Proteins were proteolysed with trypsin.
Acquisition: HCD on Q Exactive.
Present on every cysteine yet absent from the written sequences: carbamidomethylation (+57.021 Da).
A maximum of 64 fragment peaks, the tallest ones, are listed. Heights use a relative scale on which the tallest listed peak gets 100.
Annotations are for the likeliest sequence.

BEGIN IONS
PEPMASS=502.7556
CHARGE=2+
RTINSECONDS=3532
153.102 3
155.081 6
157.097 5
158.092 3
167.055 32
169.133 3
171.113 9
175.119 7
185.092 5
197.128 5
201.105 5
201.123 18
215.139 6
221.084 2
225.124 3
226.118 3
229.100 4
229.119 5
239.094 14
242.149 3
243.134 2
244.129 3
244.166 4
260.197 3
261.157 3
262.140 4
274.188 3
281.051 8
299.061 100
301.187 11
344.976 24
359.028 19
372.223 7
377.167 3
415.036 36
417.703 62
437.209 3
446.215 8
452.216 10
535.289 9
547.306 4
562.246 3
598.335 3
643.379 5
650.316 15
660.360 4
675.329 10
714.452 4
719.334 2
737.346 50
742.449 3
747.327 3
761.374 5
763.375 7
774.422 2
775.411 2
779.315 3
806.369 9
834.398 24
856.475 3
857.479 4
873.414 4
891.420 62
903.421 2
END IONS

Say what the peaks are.
y2 +PK (244.166), y3 +G (301.187), y4 +A (372.223), y5 +Y (535.289), y6 +D (650.316), y7 +S (737.346), y8 +P (834.398), y8(2+) (417.703), y9 +G (891.420), y9(2+) (446.215), b2 +IG (171.113), y7-H2O (719.334), y9-H2O (873.414), y9-H2O(2+) (437.209), b2-H2O (153.102), b5-H2O (452.216), internal GP (155.081), internal PS-CO (157.097), internal PS (185.092), internal AGP (226.118)

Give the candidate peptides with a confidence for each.
IGPSDYAGPK
Match probability: 0.99

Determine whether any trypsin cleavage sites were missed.
Zero.

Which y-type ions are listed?
y2, y3, y4, y5, y6, y7, y8 and y9.